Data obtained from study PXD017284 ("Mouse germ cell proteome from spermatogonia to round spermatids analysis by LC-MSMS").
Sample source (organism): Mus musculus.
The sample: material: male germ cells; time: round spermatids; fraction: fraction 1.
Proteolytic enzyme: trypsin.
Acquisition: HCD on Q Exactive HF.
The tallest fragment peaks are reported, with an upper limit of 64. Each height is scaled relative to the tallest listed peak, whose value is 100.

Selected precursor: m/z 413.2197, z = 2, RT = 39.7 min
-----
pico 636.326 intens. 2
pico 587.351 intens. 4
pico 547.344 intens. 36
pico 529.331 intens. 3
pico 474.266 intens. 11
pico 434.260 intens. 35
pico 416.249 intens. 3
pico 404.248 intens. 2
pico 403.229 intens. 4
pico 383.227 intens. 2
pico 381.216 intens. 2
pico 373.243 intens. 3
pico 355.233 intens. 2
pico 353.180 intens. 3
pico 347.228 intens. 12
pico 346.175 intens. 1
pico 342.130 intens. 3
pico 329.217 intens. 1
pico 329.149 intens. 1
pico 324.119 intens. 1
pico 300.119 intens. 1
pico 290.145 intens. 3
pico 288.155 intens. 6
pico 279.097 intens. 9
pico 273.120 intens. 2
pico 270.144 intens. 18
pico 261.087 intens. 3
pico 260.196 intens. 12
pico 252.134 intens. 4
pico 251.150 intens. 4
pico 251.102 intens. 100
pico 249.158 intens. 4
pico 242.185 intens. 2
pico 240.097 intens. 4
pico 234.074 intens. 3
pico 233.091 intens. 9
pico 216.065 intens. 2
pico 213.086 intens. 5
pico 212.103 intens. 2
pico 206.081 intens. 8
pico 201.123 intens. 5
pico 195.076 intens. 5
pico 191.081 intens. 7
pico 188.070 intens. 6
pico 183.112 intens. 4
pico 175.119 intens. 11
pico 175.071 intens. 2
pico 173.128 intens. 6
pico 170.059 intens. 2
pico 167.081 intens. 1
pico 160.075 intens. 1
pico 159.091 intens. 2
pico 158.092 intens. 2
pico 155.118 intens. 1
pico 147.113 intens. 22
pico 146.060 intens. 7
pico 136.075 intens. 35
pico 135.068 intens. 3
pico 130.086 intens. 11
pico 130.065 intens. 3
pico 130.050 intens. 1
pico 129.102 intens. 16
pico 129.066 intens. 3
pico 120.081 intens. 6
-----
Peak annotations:
y1: 147.113
y2: 260.196
y3: 347.228
y4: 434.260
y5: 547.344
b2: 279.097
y1-H2O: 129.102
y1-NH3: 130.086
y2-H2O: 242.185
y3-H2O: 329.217
y4-H2O: 416.249
y5-H2O: 529.331
b2-H2O: 261.087
a2: 251.102
int(IS-CO): 173.128
int(SS): 175.071
int(IS-H2O): 183.112
int(IS): 201.123
int(ISS-H2O): 270.144
int(ISS): 288.155
imm Y: 136.075
Candidate: DYISSLK (prob. 99%)
Mods: none
Chemical formula: C37H60N8O13
Theoretical neutral mass: 824.4280 Da
Bond coverage: 5 of 6
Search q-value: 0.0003
Protein: Ras-specific guanine nucleotide-releasing factor RalGPS2 (Ralgps2, Q9ERD6)
Protein's organism: Mus musculus
Observed mass: 824.425 Da
Order not fixed by the main ion series: D1-Y2